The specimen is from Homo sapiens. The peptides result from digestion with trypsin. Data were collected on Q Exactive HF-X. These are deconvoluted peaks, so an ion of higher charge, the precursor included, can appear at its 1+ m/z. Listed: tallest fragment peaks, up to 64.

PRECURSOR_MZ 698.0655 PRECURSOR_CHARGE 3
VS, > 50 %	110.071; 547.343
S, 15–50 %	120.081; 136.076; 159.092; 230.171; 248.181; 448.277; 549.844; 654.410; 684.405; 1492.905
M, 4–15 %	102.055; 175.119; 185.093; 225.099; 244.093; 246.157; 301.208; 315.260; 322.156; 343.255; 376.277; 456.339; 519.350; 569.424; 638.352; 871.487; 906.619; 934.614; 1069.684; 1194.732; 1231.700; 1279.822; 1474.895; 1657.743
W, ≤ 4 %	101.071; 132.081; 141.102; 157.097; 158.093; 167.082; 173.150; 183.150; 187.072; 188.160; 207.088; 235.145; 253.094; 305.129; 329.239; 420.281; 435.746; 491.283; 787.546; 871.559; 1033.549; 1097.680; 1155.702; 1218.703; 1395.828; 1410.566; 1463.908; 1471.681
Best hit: (+229.16)-ISK(+229.16)FYPIPSLHSTGS (prob. 0.60)
Labelled peaks: imm. H 110.071 | imm. F 120.081 | imm. Y 136.076 | whole tag 230.171 | a1 315.260 | b1 343.255 | b7++ 654.410 | b3 787.546 | a4 906.619 | b4 934.614 | a5 1069.684 | b5 1097.680 | b6 1194.732